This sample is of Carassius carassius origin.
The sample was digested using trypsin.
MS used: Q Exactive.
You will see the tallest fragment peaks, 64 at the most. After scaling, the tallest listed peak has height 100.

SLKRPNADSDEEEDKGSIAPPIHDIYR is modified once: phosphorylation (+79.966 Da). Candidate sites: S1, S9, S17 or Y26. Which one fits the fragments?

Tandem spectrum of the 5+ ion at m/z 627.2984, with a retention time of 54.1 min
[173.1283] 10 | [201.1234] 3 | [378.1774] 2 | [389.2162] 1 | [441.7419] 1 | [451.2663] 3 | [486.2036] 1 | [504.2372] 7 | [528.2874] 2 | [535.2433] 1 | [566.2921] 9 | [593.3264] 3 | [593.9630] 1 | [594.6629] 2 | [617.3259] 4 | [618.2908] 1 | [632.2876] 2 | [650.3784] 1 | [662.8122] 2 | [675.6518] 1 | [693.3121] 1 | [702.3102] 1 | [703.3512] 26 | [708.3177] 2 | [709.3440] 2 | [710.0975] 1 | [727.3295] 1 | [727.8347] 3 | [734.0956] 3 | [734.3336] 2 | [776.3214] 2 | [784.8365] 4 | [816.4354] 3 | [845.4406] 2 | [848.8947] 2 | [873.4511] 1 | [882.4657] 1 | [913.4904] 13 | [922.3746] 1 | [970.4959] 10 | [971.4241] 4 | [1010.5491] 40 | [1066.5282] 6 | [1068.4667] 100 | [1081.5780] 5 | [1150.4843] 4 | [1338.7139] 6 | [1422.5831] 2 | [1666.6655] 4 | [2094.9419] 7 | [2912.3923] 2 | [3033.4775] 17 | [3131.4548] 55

The ion evidence from b_2 at 201.1234, b_8^2 at 441.7419 and b_8 at 882.4657 matches a modified S9 and not a modification on S1. When tested against y_12 at 1338.7139, b_12 at 1422.5831 and b_14 at 1666.6655, the placement at S9 holds and the placement at S17 does not. Modification at S9 explains y_5 at 703.3512, y_7 at 913.4904 and y_8 at 1010.5491; modification at Y26 does not. The residue carrying it is S9: SLKRPNADS[Phospho]DEEEDKGSIAPPIHDIYR.

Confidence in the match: very strong, 98%
Ion assignments: 173.1283 -> a_2, 201.1234 -> b_2, 441.7419 -> b_8^2, 451.2663 -> y_3, 566.2921 -> y_4, 662.8122 -> b_12-H3PO4^2, 703.3512 -> y_5, 708.3177 -> b_19^3, 727.3295 -> b_13-H3PO4^2, 776.3214 -> b_13^2, 784.8365 -> b_14-H3PO4^2, 816.4354 -> y_6, 848.8947 -> b_15-H3PO4^2, 882.4657 -> b_8, 913.4904 -> y_7, 1010.5491 -> y_8, 1066.5282 -> b_10-H3PO4, 1081.5780 -> y_9, 1338.7139 -> y_12, 1422.5831 -> b_12, 1666.6655 -> b_14